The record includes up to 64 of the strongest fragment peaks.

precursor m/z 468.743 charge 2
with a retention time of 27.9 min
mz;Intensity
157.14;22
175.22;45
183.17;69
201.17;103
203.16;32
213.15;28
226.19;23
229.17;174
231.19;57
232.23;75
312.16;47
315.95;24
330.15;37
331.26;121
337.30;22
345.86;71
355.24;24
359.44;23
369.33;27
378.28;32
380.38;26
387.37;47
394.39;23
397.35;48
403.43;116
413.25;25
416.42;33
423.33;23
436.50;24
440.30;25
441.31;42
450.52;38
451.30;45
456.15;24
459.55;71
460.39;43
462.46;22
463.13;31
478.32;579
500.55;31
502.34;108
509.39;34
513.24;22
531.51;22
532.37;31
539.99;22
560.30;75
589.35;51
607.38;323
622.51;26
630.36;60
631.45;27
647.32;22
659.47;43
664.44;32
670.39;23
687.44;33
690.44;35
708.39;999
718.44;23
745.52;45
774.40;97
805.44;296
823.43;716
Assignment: LDTEFVGR
Reliability: firm, 99%
Could also be: none close
PTMs: none
Molecular formula: C41H65N11O14
Calculated monoisotopic mass: 935.4712 Da
Cleavages seen: 7 of 7
Measured neutral mass: 935.471 Da
Ion assignments: 157.14 y1-H2O, 175.22 y1, 201.17 a2, 229.17 b2, 232.23 y2, 312.16 b3-H2O, 330.15 b3, 331.26 y3, 403.43 y7-H2O++, 441.31 b4-H2O, 478.32 y4, 589.35 y5-H2O, 607.38 y5, 687.44 b6-H2O, 690.44 y6-H2O, 708.39 y6, 805.44 y7-H2O, 823.43 y7

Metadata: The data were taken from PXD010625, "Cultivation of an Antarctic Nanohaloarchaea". Experimental condition: run type: fraction series; organism: Candidatus Nanohaloarchaeum antarcticus with Halorubrum lacusprofundi (enrichment co-culture); material: cells (whole cell protein extract); extract: SDS-PAGE gel slice, in-gel trypsin digest; fraction: gel slice 52-95 kDa. Enzyme used for proteolysis: trypsin. Instrument: Orbitrap Fusion Lumos. MS2 resolution: low (0.5 m/z tolerance).